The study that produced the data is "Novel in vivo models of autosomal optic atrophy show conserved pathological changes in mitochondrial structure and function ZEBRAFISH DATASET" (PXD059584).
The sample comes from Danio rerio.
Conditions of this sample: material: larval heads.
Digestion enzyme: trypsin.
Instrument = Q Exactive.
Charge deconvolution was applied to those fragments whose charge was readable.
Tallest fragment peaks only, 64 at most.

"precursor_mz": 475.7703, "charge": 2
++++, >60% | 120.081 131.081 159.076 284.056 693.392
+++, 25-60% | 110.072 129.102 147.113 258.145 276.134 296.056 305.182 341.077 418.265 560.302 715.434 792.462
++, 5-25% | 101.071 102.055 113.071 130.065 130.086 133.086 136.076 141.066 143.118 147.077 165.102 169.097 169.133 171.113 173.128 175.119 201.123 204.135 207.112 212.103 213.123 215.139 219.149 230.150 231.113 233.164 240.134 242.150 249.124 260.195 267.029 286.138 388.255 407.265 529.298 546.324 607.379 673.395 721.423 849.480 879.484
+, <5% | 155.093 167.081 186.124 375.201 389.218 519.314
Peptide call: TGVFQLTGK
Chance of being right: 99%
Modified residues: none
Calculated monoisotopic mass: 949.5233 Da
Share of listed intensity explained: 55%
Bond coverage: 8 of 8
Protein's organism: Danio rerio
Measured neutral mass: 949.526 Da
Fragment ions: [(101.071, "immonium Q"), (120.081, "immonium F"), (129.102, "y1-H2O"), (130.086, "y1-NH3"), (131.081, "a2"), (141.066, "b2-H2O"), (147.113, "y1"), (159.076, "b2"), (186.124, "y2-H2O"), (201.123, "y4-NH3++"), (204.135, "y2"), (215.139, "internal LT"), (230.150, "a3"), (240.134, "b3-H2O"), (242.150, "internal QL"), (258.145, "b3"), (276.134, "internal FQ"), (305.182, "y3"), (375.201, "internal VFQ"), (389.218, "internal FQL"), (418.265, "y4"), (529.298, "y5-NH3"), (546.324, "y5"), (693.392, "y6"), (792.462, "y7"), (849.480, "y8")]